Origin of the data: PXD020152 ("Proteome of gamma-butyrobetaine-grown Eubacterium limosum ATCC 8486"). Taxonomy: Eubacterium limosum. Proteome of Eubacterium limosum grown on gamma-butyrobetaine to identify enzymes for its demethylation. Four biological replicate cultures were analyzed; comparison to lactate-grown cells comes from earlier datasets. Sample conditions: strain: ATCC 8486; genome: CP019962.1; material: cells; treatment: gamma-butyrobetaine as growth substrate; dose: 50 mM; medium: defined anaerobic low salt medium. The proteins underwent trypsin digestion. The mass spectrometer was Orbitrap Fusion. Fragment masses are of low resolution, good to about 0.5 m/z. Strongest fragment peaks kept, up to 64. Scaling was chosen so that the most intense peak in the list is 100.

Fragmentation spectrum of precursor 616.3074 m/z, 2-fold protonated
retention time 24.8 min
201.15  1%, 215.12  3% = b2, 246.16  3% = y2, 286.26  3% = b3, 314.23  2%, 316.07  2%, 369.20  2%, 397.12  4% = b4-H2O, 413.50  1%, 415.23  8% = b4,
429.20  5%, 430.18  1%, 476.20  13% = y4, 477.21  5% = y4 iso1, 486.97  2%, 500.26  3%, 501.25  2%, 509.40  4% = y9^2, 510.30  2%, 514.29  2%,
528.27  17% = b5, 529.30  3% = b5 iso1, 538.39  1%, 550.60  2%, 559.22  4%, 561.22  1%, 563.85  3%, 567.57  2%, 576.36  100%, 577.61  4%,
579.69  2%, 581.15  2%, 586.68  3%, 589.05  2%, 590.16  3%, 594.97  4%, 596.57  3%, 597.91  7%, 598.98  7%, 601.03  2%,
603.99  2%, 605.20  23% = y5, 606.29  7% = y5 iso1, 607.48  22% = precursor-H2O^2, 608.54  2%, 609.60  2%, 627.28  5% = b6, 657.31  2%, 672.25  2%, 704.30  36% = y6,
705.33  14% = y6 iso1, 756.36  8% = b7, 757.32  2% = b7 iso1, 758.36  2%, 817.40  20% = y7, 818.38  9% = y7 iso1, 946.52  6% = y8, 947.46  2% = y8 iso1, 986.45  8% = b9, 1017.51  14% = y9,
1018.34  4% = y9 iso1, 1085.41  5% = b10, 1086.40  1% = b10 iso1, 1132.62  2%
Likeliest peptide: VDAEIVEN[Deamidated]DVK
Confidence: high, 95%
Molecular formula: C52H86N12O22; Calculated mass: 1230.5980 Da; Mass error: +1.9 ppm; Share of listed intensity explained: 57%; Bonds covered: 8 of 10; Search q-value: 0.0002; Residues the ladder does not order: V1-D2, N8-D9